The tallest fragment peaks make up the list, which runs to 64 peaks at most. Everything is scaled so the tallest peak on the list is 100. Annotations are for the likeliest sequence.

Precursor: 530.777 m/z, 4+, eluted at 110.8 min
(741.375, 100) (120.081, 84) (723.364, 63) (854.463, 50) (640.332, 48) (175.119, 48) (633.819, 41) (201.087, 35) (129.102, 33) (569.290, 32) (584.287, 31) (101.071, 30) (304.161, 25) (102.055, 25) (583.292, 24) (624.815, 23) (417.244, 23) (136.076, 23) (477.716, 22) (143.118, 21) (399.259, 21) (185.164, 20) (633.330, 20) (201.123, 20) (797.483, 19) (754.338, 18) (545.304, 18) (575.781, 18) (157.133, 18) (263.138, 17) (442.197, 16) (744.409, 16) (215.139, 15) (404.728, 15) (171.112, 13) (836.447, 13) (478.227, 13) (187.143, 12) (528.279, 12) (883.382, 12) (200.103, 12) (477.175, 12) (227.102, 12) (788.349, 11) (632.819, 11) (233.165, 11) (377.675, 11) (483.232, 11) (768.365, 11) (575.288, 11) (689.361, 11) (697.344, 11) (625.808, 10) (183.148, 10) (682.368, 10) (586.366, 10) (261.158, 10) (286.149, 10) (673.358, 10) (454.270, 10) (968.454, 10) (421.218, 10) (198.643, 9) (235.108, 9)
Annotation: none made
Leading candidate: unidentified
Observed mass: 2119.079 Da

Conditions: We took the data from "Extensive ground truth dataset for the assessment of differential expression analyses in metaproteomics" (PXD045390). Proteolysis: trypsin. Peptides were fragmented with HCD and the spectra were recorded on Orbitrap Exploris 480.